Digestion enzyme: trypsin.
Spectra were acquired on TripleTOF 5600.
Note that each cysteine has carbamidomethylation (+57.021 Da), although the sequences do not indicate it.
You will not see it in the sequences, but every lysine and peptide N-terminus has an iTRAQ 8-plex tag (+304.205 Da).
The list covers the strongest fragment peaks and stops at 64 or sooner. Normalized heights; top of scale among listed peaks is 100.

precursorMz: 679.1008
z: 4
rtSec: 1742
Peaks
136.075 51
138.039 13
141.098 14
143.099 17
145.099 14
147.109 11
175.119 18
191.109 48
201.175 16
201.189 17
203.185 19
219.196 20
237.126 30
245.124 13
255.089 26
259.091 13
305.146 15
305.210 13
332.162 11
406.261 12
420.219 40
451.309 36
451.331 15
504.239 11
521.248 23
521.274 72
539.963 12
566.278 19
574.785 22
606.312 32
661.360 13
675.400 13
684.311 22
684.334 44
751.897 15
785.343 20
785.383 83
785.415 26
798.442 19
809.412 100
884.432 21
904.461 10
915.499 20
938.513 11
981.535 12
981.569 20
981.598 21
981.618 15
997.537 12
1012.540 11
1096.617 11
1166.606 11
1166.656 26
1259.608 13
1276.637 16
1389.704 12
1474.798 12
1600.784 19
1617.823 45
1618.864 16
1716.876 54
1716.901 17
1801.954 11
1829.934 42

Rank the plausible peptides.
WDRRDDQILN[+0.9840]VLVTYTASSR - very high, 99%

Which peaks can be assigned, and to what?
809.412 → b10²⁺
785.383 → y7
521.274 → y5
136.075 → immonium Y
1617.823 → b10
684.334 → y6
420.219 → y4
606.312 → b2
574.785 → b6²⁺
884.432 → y8
915.499 → b12²⁺
1600.784 → b10-NH3
566.278 → b6-NH3²⁺
175.119 → y1
1716.901 → b11
1276.637 → b7
751.897 → b9²⁺
245.124 → y2-NH3
1259.608 → b7-NH3
305.210 → cleaved tag
1389.704 → b8
997.537 → y9
1096.617 → y10
504.239 → y5-NH3
332.162 → y3-NH3

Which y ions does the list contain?
y1, y4, y5, y6, y7, y8, y9 and y10.